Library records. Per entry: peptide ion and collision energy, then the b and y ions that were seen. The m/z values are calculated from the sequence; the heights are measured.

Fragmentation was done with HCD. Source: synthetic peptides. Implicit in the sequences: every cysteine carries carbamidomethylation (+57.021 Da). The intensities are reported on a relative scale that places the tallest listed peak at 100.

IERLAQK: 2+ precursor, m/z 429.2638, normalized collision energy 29
147.113 [83] [y1]
275.171 [5] [y2]
308.200 [12] [y5²⁺]
346.208 [11] [y3]
356.211 [4] [b6²⁺]
372.722 [12] [y6²⁺]
399.235 [20] [b3]
512.319 [12] [b4]
583.356 [74] [b5]
615.394 [15] [y5]
711.415 [100] [b6]
744.436 [42] [y6]

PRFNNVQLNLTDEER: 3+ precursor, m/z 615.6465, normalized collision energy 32
175.119 [39] [y1]
258.140 [7] [b4²⁺]
304.162 [9] [y2]
315.161 [36] [b5²⁺]
364.696 [22] [b6²⁺]
428.725 [27] [b7²⁺]
433.204 [27] [y3]
485.267 [7] [b8²⁺]
515.273 [9] [b4]
542.288 [9] [b9²⁺]
548.231 [37] [y4]
629.315 [100] [b5]
649.279 [97] [y5]
728.384 [63] [b6]
762.363 [52] [y6]
856.442 [60] [b7]
876.406 [79] [y7]
969.526 [9] [b8]
989.490 [60] [y8]
1083.569 [10] [b9]
1117.548 [12] [y9]